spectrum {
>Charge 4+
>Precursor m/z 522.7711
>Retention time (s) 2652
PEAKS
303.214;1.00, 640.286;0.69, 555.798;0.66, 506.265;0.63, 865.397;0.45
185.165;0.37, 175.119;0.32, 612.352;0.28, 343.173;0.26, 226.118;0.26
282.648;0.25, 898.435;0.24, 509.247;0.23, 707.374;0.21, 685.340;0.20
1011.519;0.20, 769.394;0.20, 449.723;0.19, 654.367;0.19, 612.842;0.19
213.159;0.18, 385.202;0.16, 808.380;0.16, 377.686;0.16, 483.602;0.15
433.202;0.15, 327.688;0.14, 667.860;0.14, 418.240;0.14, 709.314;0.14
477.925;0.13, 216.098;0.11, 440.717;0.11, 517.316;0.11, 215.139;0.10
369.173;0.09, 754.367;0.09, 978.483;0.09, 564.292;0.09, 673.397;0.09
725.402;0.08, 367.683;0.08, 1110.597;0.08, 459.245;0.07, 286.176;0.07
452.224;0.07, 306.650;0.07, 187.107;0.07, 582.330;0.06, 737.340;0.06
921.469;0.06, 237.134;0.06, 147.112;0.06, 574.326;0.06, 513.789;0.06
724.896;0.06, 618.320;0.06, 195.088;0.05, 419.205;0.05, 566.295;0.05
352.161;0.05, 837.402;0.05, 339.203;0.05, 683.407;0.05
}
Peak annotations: y1 +R = 175.119, y2 +K = 303.214, y3 +D = 418.240, y5 +HV = 654.367, y5^2 = 327.688, y6 +D = 769.394, y6^2 = 385.202, y7 +E = 898.435, y7^2 = 449.723, y8 +L = 1011.519, y8^2 = 506.265, y9 +V = 1110.597, y9^2 = 555.798, y12^2 +PQI = 724.896, y12^3 = 483.602, b2 +SQ = 216.098, b4 +VH = 452.224, b5 +G = 509.247, b6 +M = 640.286, b7 +P = 737.340, b7^2 = 369.173, b8 +Q = 865.397, b8^2 = 433.202, b9 +I = 978.483, y7-18^2 = 440.717, y11-17^2 = 667.860, a8 = 837.402, IV-28 internal = 185.165, HG internal = 195.088, IV internal = 213.159, PQ internal = 226.118, VH internal = 237.134, PQI internal = 339.203, DHV internal = 352.161, y12^2 M+1 = 725.402
Best candidate: SQVHGMPQIVLEDHVDKR (confidence 99%)
Modifications: none; Theoretical neutral mass: 2087.0582 Da; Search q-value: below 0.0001; Protein: 3-oxoacyl-[acyl-carrier-protein] synthase 1 (Pden_1650, A1B2K3); Species: Paracoccus denitrificans; Precursor neutral mass: 2087.055 Da

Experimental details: The sample was taken from Paracoccus denitrificans SD1. For digestion, trypsin was used. How were the spectra acquired? On Orbitrap Exploris 480, using HCD.